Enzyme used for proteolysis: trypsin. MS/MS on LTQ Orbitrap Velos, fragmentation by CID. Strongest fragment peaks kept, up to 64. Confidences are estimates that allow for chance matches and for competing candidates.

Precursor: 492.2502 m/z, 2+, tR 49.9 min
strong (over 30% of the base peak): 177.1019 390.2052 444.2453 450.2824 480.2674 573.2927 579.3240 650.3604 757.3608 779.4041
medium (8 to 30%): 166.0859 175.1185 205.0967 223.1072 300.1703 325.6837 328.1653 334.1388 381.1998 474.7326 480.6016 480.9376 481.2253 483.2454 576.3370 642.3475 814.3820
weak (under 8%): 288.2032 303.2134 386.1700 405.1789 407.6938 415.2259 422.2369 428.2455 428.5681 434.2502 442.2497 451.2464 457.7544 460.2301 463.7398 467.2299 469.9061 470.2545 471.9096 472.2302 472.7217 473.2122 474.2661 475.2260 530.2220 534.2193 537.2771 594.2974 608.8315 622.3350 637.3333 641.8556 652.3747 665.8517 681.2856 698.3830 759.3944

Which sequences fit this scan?
GFEAEFKR
Estimated probability: 99%
Alternative assignments: nothing close

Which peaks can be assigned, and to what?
{"175.1185": "y1", "177.1019": "a2", "205.0967": "b2", "303.2134": "y2", "325.6837": "y5(2+)", "334.1388": "b3", "381.1998": "y6-H2O(2+)", "390.2052": "y6(2+)", "405.1789": "b4", "450.2824": "y3", "463.7398": "y7(2+)", "483.2454": "p-H2O(2+)", "534.2193": "b5", "579.3240": "y4", "650.3604": "y5", "681.2856": "b6", "779.4041": "y6"}

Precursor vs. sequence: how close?
Theoretical m/z 492.2509; mass error -1.4 ppm.

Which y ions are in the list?
y1, y2, y3, y4, y5, y6 and y7.

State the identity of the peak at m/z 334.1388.
Ion: b3. m/z: 334.1388. Corresponds to the first 3 residues (GFE), charge 1+.

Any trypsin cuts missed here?
Number missed: 1, directly after K7.